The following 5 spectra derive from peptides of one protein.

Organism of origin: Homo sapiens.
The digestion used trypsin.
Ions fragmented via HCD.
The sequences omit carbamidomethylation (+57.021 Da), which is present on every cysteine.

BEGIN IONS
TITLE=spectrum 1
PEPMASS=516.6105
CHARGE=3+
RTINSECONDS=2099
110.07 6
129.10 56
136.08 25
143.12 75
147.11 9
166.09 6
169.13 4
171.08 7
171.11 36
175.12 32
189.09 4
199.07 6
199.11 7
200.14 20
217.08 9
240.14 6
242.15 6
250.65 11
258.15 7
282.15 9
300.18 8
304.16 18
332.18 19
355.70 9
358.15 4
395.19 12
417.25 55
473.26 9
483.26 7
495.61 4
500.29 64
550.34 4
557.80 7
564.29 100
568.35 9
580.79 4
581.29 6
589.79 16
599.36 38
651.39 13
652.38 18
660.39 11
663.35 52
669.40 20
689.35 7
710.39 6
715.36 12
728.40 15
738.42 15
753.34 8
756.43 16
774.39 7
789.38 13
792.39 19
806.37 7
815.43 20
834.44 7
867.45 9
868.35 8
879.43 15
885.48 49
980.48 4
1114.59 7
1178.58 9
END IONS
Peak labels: 143.12: a2 | 171.08: int. TS-H2O | 171.11: b2 | 175.12: y1 | 189.09: int. TS | 199.07: int. SE-H2O | 199.11: int. PT | 200.14: int. AK | 217.08: int. SE | 242.15: b3 | 300.18: y5-CH4SO(2+) | 304.16: y2 | 332.18: y5(2+) | 417.25: y3 | 500.29: y4-CH4SO | 550.34: b6-H2O | 557.80: y10-CH4SO(2+) | 564.29: y4 | 568.35: b6 | 580.79: y10-H2O(2+) | 589.79: y10(2+) | 599.36: y5-CH4SO | 651.39: b7-H2O | 663.35: y5 | 669.40: b7 | 728.40: y6-CH4SO | 738.42: b8-H2O | 756.43: b8 | 774.39: y6-H2O | 792.39: y6 | 815.43: y7-CH4SO | 879.43: y7 | 885.48: b9 | 980.48: y8 | 1114.59: y10-CH4SO | 1178.58: y10
Putative peptide: GLAKPTTSEVM(ox)LER [0.99]

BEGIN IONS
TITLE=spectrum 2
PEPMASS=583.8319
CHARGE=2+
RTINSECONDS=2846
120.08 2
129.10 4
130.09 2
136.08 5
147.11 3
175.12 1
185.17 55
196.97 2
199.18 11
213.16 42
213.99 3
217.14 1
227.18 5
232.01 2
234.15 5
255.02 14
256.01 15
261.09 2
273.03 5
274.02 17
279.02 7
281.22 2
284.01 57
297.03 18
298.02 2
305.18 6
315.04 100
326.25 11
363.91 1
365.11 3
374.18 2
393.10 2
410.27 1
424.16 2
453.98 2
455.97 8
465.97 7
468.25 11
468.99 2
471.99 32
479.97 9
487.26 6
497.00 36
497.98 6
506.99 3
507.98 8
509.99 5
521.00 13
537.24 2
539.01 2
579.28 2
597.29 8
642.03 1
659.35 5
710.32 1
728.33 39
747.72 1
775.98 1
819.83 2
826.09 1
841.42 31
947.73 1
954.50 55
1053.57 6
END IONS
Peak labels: 129.10: y1-H2O | 130.09: y1-NH3 | 136.08: immonium Y | 147.11: y1 | 185.17: a2 | 213.16: b2 | 234.15: y2 | 305.18: y3 | 326.25: b3 | 374.18: int. IME | 424.16: int. MEY | 468.25: y4 | 487.26: int. IIME | 537.24: int. IMEY | 579.28: y5-H2O | 597.29: y5 | 710.32: y6-H2O | 728.33: y6 | 841.42: y7 | 954.50: y8 | 1053.57: y9
Putative peptide: IVIIMEYASK [0.99]

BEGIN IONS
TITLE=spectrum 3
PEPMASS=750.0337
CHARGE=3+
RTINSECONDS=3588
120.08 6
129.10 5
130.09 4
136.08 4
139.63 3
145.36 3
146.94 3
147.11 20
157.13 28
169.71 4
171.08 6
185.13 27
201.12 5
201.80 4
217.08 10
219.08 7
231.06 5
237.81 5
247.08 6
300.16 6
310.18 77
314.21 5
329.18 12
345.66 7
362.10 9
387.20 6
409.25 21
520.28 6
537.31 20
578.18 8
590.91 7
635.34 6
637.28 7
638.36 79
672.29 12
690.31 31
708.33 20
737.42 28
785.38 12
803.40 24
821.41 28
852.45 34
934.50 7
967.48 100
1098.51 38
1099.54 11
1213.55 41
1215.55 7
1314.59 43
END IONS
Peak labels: 120.08: immonium F | 129.10: y1-H2O | 130.09: y1-NH3 | 136.08: immonium Y | 147.11: y1 | 157.13: a2 | 185.13: b2 | 201.12: int. SL | 217.08: int. TD | 219.08: int. DM-CO | 231.06: int. DD | 247.08: int. DM | 300.16: b3 | 310.18: y2 | 314.21: int. SLL | 329.18: int. VTQ | 362.10: int. DMD | 387.20: b4 | 409.25: y3 | 520.28: y4-NH3 | 537.31: y4 | 638.36: y5 | 690.31: b7-H2O | 708.33: b7 | 737.42: y6 | 803.40: b8-H2O | 821.41: b8 | 852.45: y7 | 934.50: b9 | 967.48: y8 | 1098.51: y9 | 1213.55: y10 | 1314.59: y11
Putative peptide: LADSSFSLLTDMDDVTQVYK [0.99]

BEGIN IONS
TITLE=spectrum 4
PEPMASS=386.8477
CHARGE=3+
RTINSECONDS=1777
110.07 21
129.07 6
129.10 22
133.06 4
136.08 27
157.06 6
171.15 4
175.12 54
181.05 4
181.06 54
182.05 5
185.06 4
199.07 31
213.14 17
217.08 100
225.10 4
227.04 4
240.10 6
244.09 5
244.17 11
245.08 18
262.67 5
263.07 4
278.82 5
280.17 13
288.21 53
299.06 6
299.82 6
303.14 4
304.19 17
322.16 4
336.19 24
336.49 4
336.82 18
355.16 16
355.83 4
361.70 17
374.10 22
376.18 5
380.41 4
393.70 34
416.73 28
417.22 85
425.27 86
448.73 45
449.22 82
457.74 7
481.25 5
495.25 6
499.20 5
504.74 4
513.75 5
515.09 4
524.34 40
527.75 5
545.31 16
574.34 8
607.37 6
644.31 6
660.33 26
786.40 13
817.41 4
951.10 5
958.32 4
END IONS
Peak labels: 110.07: immonium H | 175.12: y1 | 213.14: y3(2+) | 217.08: a2 | 244.09: int. QD | 245.08: b2 | 262.67: y4(2+) | 263.07: int. DM(ox) | 288.21: y2 | 304.19: y5-CH4SO(2+) | 336.19: y5(2+) | 361.70: y6-CH4SO(2+) | 393.70: y6(2+) | 425.27: y3 | 448.73: y7-H2O(2+) | 449.22: y7-NH3(2+) | 457.74: y7(2+) | 524.34: y4 | 607.37: y5-CH4SO | 786.40: y6
Putative peptide: DEQDM(ox)VHIR [0.99]

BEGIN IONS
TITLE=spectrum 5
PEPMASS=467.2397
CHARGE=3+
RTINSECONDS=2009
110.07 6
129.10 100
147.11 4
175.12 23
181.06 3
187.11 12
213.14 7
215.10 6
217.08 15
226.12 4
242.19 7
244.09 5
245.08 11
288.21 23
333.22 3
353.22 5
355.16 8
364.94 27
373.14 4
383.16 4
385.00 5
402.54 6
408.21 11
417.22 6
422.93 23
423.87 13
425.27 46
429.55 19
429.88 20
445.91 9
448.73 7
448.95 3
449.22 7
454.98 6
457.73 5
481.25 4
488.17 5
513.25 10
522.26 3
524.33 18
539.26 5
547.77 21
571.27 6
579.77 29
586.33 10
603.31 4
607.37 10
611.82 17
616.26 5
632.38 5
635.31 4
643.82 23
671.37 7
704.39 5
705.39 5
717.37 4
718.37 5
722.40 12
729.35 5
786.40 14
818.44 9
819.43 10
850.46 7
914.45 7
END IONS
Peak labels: 110.07: immonium H | 175.12: y1 | 213.14: y3(2+) | 242.19: b2 | 288.21: y2 | 373.14: int. DEQ | 425.27: y3 | 429.55: y10(3+) | 429.88: y10(3+) 13C | 445.91: parent-CH4SO(3+) | 448.73: y7-H2O(2+) | 449.22: y7-NH3(2+) | 457.73: y7(2+) | 488.17: int. DEQD | 513.25: y8-H2O(2+) | 522.26: y8(2+) | 524.33: y4 | 547.77: y9-CH4SO(2+) | 579.77: y9(2+) | 607.37: y5-CH4SO | 611.82: y10-CH4SO(2+) | 635.31: y10-NH3(2+) | 643.82: y10(2+) | 671.37: y5 | 722.40: y6-CH4SO | 729.35: b6 | 786.40: y6 | 850.46: y7-CH4SO | 914.45: y7
Putative peptide: IKDEQDM(ox)VHIR [0.99]

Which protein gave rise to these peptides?
NUAK family SNF1-like kinase 1 (NUAK1, O60285).

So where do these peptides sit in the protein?
IKDEQDMVHIR (91-101), DEQDMVHIR (93-101), IVIIMEYASK (128-137), GLAKPTTSEVMLER (351-364), LADSSFSLLTDMDDVTQVYK (632-651).

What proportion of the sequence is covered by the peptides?
55 of 661 residues covered (8%).